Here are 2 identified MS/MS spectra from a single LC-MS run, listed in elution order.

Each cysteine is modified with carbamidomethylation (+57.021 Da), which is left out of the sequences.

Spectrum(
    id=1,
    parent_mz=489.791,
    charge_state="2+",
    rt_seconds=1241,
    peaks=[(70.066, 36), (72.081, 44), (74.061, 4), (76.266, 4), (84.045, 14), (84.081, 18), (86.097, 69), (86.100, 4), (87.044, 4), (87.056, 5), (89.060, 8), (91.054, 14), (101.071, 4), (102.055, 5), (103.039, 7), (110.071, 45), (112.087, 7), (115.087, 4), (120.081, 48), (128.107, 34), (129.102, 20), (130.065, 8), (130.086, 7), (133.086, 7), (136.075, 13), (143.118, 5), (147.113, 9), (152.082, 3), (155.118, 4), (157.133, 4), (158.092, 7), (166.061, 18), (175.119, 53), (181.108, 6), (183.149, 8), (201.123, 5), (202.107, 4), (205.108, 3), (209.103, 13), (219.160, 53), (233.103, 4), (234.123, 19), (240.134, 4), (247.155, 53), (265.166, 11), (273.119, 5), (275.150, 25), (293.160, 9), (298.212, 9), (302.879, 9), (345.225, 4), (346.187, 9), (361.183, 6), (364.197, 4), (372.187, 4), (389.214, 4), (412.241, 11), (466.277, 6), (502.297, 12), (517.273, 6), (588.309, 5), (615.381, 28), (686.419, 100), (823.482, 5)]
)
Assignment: (+42.01)-IHALLVDR
ID confidence: good, 85%
Could also be: anything else [speculative, 15%]
Modified residues: acetylation on the N-terminus; Formula: C44H75N13O12; Monoisotopic mass: 977.5658 Da; Intensity explained: 52%; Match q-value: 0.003; Protein match: Sarcalumenin (Srl, Q7TQ48); Position in protein: 341-348
Matched peaks: 72.081 imm V; 86.097 imm L/I; 110.071 imm H; 112.087 imm R-NH3; 128.107 a1; 158.092 y1-NH3; 175.119 y1; 181.108 internal-HA-CO; 209.103 internal-HA; 265.166 a2; 273.119 y2-NH3; 275.150 b2-H2O; 293.160 b2; 298.212 internal-ALL; 346.187 b3-H2O; 364.197 b3; 372.187 y3-NH3; 389.214 y3; 412.241 y7²⁺; 502.297 y4; 615.381 y5; 686.419 y6; 823.482 y7

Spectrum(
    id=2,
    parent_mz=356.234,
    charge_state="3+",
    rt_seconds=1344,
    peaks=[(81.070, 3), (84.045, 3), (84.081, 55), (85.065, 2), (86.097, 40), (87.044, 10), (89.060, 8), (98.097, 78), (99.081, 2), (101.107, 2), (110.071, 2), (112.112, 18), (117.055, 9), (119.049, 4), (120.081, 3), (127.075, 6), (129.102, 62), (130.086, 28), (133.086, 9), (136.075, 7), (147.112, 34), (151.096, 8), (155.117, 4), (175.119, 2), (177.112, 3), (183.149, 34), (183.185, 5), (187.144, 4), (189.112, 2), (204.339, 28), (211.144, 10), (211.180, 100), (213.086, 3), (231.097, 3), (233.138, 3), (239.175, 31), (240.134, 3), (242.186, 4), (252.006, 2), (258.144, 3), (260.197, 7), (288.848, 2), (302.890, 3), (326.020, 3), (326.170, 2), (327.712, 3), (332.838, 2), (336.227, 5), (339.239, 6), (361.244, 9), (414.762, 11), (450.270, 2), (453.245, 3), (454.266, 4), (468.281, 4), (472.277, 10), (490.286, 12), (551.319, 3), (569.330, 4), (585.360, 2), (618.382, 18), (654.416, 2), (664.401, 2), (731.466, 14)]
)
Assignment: (+26.02)-LVPLKETIK
ID confidence: good, 85%
Could also be: anything else [speculative, 15%]
Modified residues: an acetaldehyde adduct on the N-terminus; Monoisotopic mass: 1065.6798 Da; Intensity explained: 69%; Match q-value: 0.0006; Protein match: ATP synthase F(1) complex catalytic subunit beta, mitochondrial (Atp5f1b, P56480); Position in protein: 481-489
Matched peaks: 84.045 imm E-H2O; 84.081 imm K-NH3; 86.097 imm L/I; 101.107 imm K; 112.112 a1; 129.102 y1-H2O; 130.086 y1-NH3; 147.112 y1; 183.149 internal-PL-CO; 211.144 internal-PL; 211.180 a2; 213.086 internal-ET-H2O; 231.097 internal-ET; 239.175 b2; 240.134 internal-KE-H2O; 242.186 y2-H2O; 258.144 internal-KE; 260.197 y2; 336.227 b3; 339.239 internal-PLK; 361.244 y3; 414.762 y7²⁺; 468.281 internal-PLKE; 472.277 y4-H2O; 490.286 y4; 569.330 internal-PLKET; 618.382 y5; 731.466 y6

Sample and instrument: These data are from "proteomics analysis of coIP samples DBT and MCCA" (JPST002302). This one is from Mus musculus. Recorded for this sample: genotype: wild type; treatment: IgG control pull-down. Proteins were digested with trypsin. Fragment spectra were generated by HCD and measured on Q Exactive.